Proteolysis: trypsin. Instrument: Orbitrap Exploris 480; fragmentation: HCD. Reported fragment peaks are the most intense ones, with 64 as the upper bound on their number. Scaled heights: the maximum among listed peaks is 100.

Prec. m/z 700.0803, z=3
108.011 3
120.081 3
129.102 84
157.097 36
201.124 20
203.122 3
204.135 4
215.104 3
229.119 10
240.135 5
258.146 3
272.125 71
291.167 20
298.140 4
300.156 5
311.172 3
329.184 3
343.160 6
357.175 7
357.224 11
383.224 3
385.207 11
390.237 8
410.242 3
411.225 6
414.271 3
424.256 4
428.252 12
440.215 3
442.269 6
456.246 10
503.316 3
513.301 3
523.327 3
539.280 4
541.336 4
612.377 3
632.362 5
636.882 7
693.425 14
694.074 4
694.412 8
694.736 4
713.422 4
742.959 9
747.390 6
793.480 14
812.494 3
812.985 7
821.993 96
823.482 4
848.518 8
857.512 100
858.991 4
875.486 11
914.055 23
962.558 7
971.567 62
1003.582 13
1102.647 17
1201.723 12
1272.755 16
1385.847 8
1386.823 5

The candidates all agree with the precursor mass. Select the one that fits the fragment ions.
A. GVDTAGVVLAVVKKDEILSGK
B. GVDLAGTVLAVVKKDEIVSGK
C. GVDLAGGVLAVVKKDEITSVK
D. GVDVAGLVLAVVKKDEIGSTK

B, namely GVDLAGTVLAVVKKDEIVSGK. The b and y ion matches total 6 for A, 25 for B, 9 for C and 5 for D.

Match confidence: very high
Annotation: 129.102 = a2 | 157.097 = b2 | 201.124 = int. TV | 204.135 = y2 | 215.104 = int. VD | 229.119 = int. DL | 240.135 = int. GTV-H2O | 258.146 = int. GTV | 272.125 = b3 | 291.167 = y3 | 300.156 = int. DLA | 329.184 = int. AGTV | 357.175 = int. DLAG | 385.207 = b4 | 390.237 = y4 | 428.252 = a5 | 456.246 = b5 | 503.316 = y5 | 612.377 = b13²⁺ | 632.362 = y6 | 636.882 = y12²⁺ | 693.425 = y13²⁺ | 694.074 = precursor-H2O³⁺ | 694.412 = precursor-H2O³⁺ 13C | 742.959 = y14²⁺ | 747.390 = y7 | 793.480 = y15²⁺ | 812.985 = y16-H2O²⁺ | 821.993 = y16²⁺ | 857.512 = y17²⁺ | 875.486 = y8 | 914.055 = y18²⁺ | 962.558 = y19-H2O²⁺ | 971.567 = y19²⁺ | 1003.582 = y9 | 1102.647 = y10 | 1201.723 = y11 | 1272.755 = y12 | 1385.847 = y13